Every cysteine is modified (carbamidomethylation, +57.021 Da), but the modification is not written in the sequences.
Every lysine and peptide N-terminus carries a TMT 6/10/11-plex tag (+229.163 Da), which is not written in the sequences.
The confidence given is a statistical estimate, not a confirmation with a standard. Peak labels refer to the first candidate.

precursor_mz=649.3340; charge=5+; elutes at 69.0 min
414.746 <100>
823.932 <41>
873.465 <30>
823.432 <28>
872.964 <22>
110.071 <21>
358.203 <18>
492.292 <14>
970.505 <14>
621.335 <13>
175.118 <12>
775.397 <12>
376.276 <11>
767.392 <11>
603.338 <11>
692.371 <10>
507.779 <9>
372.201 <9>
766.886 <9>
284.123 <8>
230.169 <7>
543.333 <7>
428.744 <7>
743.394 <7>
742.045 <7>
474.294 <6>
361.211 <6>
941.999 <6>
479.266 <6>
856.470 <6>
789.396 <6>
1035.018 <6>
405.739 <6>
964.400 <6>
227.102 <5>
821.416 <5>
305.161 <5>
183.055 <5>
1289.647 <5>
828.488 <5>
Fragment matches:
175.12: y(1)+
492.29: y(4)+
621.34: y(5)+
692.37: y(6)+
821.42: y(7)+
1289.65: y(11)+
766.89: y(13)++
823.43: y(14)++
872.96: y(15)++
361.21: b(1)+
474.29: b(2)+
603.34: b(3)+
305.16: y(2)-NH3+
743.39: b(5)-CH4SO+
284.12: internal GPE
110.07: immonium H
230.17: intact tag
767.39: y(13)++ iso1
823.93: y(14)++ iso1
873.47: y(15)++ iso1
Proposed sequence: MLEM(+15.99)GITGPEGHVLSRPEELEAEAVFR
Posterior probability: 0.90
Modifications: oxidation on M4; Monoisotopic mass: 3241.6314 Da; Precursor mass error: +0.7 ppm; Explained intensity: 52%; Backbone bonds with an ion: 12 of 26; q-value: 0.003; Neutral mass: 3241.634 Da

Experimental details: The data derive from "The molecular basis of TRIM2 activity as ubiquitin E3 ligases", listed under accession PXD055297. The study covers Homo sapiens and Mus musculus. The sample: method: TMT isobaric labelling, high pH reversed-phase fractionation, nanoLC-MS/MS DDA; fraction: fraction 10. The proteins had been digested by trypsin. Fragmentation was done with HCD.